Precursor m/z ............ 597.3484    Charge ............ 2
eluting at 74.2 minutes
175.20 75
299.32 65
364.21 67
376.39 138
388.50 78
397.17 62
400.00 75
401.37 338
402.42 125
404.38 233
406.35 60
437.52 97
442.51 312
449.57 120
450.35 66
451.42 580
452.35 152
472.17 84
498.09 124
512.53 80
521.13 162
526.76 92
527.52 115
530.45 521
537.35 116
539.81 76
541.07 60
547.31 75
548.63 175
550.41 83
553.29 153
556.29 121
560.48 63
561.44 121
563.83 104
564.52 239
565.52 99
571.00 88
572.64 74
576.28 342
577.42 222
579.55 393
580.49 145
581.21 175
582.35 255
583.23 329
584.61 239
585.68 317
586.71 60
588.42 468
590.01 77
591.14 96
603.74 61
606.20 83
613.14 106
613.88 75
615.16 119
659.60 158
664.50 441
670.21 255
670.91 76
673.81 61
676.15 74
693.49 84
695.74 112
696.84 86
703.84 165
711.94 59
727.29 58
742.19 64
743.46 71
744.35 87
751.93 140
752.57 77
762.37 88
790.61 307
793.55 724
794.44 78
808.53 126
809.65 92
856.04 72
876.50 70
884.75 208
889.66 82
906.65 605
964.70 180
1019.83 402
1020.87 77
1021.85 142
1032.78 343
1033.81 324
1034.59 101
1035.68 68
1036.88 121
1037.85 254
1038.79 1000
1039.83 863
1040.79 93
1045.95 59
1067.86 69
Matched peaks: [(175.20, "y1"), (376.39, "a1"), (401.37, "y3"), (402.42, "y3 M+1"), (404.38, "b1"), (530.45, "y4"), (588.42, "parent-H2O++"), (659.60, "y5"), (664.50, "b3"), (790.61, "y6"), (793.55, "b4"), (794.44, "b4 M+1"), (906.65, "b5"), (1019.83, "b6"), (1020.87, "b6 M+1")]
Putative peptide: [+304.2071]-VMEELLR
Estimated confidence: 0.99
Other candidates: none in contention
Modifications: a TMTpro tag on the N-terminus; Formula: C46[13C]7H93N11[15N]2O15S; Error: +1.0 ppm; Matched intensity: 27%; Bond coverage: 6 of 6; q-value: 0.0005; Protein match: Maestro heat-like repeat-containing protein family member 1 (MROH1, Q8NDA8); Location: 125-131; Species: Homo sapiens; Neutral mass: 1192.682 Da; Order not fixed by the main ion series: none

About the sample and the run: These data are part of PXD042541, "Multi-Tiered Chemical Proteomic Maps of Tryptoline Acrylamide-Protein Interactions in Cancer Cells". Organism of origin: Homo sapiens. Sample conditions: strain: Ramos; material: cells. Enzymatic digestion was performed using trypsin. Note that fragmentation was by CID. Fragments were measured at unit resolution, so match them within 0.5 m/z.